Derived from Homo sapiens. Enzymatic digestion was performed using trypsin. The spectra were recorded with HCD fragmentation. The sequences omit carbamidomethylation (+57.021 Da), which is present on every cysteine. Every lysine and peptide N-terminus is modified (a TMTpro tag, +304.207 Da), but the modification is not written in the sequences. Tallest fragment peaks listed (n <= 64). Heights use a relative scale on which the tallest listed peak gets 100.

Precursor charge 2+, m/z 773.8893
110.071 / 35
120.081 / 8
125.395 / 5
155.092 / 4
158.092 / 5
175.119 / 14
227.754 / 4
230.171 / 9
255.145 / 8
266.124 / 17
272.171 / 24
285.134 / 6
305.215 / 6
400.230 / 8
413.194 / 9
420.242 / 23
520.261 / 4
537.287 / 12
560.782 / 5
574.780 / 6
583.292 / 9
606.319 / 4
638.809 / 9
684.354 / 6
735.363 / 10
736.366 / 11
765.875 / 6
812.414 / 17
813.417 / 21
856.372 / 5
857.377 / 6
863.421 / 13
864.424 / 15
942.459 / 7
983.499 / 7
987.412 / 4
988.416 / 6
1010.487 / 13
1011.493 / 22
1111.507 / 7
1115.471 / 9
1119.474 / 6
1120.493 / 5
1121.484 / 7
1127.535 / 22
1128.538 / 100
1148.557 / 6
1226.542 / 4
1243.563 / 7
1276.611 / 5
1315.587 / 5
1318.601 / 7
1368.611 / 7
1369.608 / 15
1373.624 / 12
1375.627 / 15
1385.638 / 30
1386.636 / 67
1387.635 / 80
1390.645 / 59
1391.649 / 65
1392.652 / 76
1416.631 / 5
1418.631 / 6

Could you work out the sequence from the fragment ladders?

Precursor: m/z 773.8893; charge: 2+; neutral mass: 1545.764 Da.

y series, C-terminal end first, starting from the mass of water plus a proton (19.018):
y1 175.119: +156.101 = R
y2 272.171: +97.052 = P
y3 400.230: +128.059 = Q
y4 537.287: +137.057 = H
y5 684.354: +147.067 = F
y6 812.414: +128.060 = Q
y8 1127.535: +315.121 = a gap, perhaps E + W
Remaining mass between the last y ion and MH+: 419.24 = D with the terminal +304.21

The b series goes from the N-terminus, and its starting value is a proton (1.007):
b1 420.242: +419.235 = D with the terminal +304.21
b2 606.319: +186.077 = W
b3 735.363: +129.044 = E
b4 863.421: +128.058 = Q
b5 1010.487: +147.066 = F

DWEQFHQPR, calculated mass 1545.765 Da, is the peptide that was matched.

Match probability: 0.99
Fragment ions: 110.071: immonium H, 272.171: y2, 420.242: b1, 1127.535: y8, 812.414: y6, 175.119: y1, 863.421: b4, 1010.487: b5, 537.287: y4, 735.363: b3, 413.194: int(QFH), 400.230: y3, 120.081: immonium F, 255.145: y2-NH3, 684.354: y5, 305.215: whole tag, 158.092: y1-NH3, 520.261: y4-NH3, 606.319: b2